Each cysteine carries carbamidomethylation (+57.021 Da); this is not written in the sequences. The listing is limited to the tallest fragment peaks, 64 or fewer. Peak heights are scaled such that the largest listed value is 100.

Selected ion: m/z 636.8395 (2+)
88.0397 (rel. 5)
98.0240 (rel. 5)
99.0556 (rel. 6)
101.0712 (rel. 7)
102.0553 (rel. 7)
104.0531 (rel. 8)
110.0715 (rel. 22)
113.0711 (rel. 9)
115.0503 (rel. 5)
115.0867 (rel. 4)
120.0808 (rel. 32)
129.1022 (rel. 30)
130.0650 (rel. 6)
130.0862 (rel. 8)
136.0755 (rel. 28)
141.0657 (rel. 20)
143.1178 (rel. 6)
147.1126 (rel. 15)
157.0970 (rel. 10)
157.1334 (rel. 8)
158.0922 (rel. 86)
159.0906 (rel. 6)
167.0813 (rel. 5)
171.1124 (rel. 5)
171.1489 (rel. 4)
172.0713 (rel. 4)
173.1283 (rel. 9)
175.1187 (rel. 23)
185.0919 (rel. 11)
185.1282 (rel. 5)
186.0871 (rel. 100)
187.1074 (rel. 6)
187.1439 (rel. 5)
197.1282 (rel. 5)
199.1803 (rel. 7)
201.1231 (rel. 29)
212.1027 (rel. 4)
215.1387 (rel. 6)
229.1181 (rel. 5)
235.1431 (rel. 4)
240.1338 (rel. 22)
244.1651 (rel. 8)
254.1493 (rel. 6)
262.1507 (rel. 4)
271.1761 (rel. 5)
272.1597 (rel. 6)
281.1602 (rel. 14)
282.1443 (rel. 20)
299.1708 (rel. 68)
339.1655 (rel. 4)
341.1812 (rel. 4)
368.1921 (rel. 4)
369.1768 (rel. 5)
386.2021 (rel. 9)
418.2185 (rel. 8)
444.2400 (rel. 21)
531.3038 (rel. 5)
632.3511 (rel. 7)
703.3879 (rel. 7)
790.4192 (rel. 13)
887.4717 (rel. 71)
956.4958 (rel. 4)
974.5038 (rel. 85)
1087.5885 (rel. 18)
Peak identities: int. LG-CO (143.1178), int. SP-CO (157.0970), int. AI-CO (157.1334), a2 (158.0922), imm(W) (159.0906), int. SP-H2O (167.0813), int. LG (171.1124), int. IS-CO (173.1283), y1 (175.1187), int. SP (185.0919), int. AI (185.1282), b2 (186.0871), int. TL-CO (187.1439), int. TL-H2O (197.1282), int. IS (201.1231), int. TL (215.1387), int. AIS-H2O (254.1493), a3 (271.1761), int. AIS (272.1597), b3-H2O (281.1602), b3-NH3 (282.1443), b3 (299.1708), b4-H2O (368.1921), b4-NH3 (369.1768), b4 (386.2021), y3 (418.2185), y8++ (444.2400), y4 (531.3038), y5 (632.3511), y6 (703.3879), y7 (790.4192), y8 (887.4717), y9-H2O (956.4958), y9 (974.5038), y10 (1087.5885)
Interpretation: NAISPSATLGWR [99%]
Modified residues: none
Formula: C56H89N17O17
Explained intensity: 70%
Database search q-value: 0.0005
Precursor neutral mass: 1271.664 Da

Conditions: The peptides result from digestion with trypsin. Fragmentation by HCD; spectra measured on Q Exactive.